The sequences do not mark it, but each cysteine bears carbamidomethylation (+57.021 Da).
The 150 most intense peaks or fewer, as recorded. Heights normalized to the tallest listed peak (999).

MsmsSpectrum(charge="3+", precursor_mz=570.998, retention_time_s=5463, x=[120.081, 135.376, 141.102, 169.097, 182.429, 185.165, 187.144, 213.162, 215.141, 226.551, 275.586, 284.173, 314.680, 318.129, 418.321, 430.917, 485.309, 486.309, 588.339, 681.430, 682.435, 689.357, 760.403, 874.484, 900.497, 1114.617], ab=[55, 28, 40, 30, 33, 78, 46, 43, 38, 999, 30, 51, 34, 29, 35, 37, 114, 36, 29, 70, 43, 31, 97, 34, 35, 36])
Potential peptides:
1) LTPATLGALIALYEHK [probable, 90%]
Modified residues: none
Elemental formula: C80H131N19O22
Monoisotopic mass: 1709.9716 Da
Matched intensity: 14%
Measured neutral mass: 1709.972 Da
Fragment ions:
mz,ion
760.40,y(6)
284.17,y(2)
187.14,a(2)
215.14,b(2)
1114.62,y(10)
689.36,y(5)

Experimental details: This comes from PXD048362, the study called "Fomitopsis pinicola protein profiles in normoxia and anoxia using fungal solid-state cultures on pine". The sample comes from Fomitopsis pinicola. Digestion: trypsin. The experiment used Orbitrap Exploris 480 as its mass spectrometer.